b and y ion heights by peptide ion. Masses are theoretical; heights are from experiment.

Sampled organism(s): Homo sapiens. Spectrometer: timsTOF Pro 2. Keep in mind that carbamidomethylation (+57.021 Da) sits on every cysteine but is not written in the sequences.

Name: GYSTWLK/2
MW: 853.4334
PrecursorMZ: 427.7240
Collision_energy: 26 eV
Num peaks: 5
260.197 14 y_2
409.172 8 b_4
446.276 95 y_3
547.324 23 y_4
634.356 100 y_5

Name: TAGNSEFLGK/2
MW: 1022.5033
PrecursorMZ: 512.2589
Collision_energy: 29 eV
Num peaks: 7
317.218 100 y_3
464.287 77 y_4
593.329 48 y_5
680.361 71 y_6
794.404 33 y_7
851.426 68 y_8
922.463 92 y_9

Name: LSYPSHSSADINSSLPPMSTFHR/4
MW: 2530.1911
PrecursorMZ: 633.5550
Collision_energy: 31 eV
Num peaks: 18
343.169 31 b_6²⁺
364.187 16 b_3
438.213 42 y_7²⁺
459.246 16 y_3
486.740 100 y_8²⁺
523.233 19 b_10²⁺
560.294 11 y_4
636.796 14 b_12²⁺
647.326 12 y_5
680.312 17 b_13²⁺
778.366 26 y_6
780.370 11 b_15²⁺
875.419 38 y_7
877.423 5 b_17²⁺
930.432 14 b_9
972.472 30 y_8
1045.458 10 b_10
1158.543 11 b_11

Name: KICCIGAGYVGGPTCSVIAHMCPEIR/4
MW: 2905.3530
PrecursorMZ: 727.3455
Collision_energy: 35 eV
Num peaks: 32
288.203 52 y_2
366.680 46 b_6²⁺
402.199 56 b_7²⁺
402.217 24 b_3
430.710 34 b_8²⁺
471.718 57 y_7²⁺
507.236 66 y_8²⁺
514.298 72 y_4
562.248 39 b_4
563.778 42 y_9²⁺
656.829 62 y_11²⁺
674.329 100 y_5
675.332 53 b_5
732.353 27 b_6
736.844 19 y_12²⁺
787.368 55 y_13²⁺
803.390 24 b_7
805.370 29 y_6
835.894 96 y_14²⁺
860.412 44 b_8
864.405 30 y_15²⁺
892.916 47 y_16²⁺
942.428 16 y_7
942.450 13 y_17²⁺
1013.466 12 y_8
1023.475 47 b_9
1117.023 11 b_21²⁺
1122.543 53 b_10
1126.550 89 y_9
1236.586 33 b_12
1312.650 24 y_11
1472.681 33 y_12

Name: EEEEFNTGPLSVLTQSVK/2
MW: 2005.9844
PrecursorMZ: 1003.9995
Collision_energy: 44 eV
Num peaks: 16
259.092 83 b_2
388.135 75 b_3
461.272 20 y_4
517.178 17 b_4
562.320 47 y_5
664.246 58 b_5
675.404 100 y_6
774.472 27 y_7
778.289 42 b_6
861.504 46 y_8
1071.641 78 y_10
1128.662 19 y_11
1229.710 85 y_12
1332.595 19 b_12
1343.753 86 y_13
1490.821 17 y_14

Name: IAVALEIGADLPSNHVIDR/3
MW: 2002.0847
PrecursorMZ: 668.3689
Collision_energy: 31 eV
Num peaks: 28
284.197 26 b_3
355.234 30 b_4
403.230 18 y_3
468.318 21 b_5
469.246 82 y_8²⁺
502.298 21 y_4
525.788 22 y_9²⁺
583.302 57 y_10²⁺
597.361 54 b_6
618.820 9 y_11²⁺
639.357 28 y_5
647.331 37 y_12²⁺
703.873 53 y_13²⁺
710.445 9 b_7
753.400 9 y_6
767.466 9 b_8
768.394 100 y_14²⁺
824.936 35 y_15²⁺
840.432 22 y_7
860.455 41 y_16²⁺
909.989 20 y_17²⁺
937.485 90 y_8
953.530 22 b_10
1050.569 10 y_9
1165.596 11 y_10
1293.655 41 y_12
1406.739 11 y_13
1535.781 36 y_14

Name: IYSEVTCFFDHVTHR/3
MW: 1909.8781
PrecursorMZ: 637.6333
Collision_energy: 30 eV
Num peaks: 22
277.155 19 b_2
312.178 18 y_2
325.180 40 y_5²⁺
364.187 39 b_3
413.226 18 y_3
456.228 30 y_7²⁺
512.294 7 y_4
529.762 18 y_8²⁺
592.298 19 b_5
609.777 60 y_9²⁺
649.353 51 y_5
660.301 31 y_10²⁺
709.835 7 y_11²⁺
764.380 37 y_6
774.357 44 y_12²⁺
817.873 100 y_13²⁺
899.404 30 y_14²⁺
911.448 9 y_7
1058.517 16 y_8
1218.547 15 y_9
1319.595 8 y_10
1418.663 36 y_11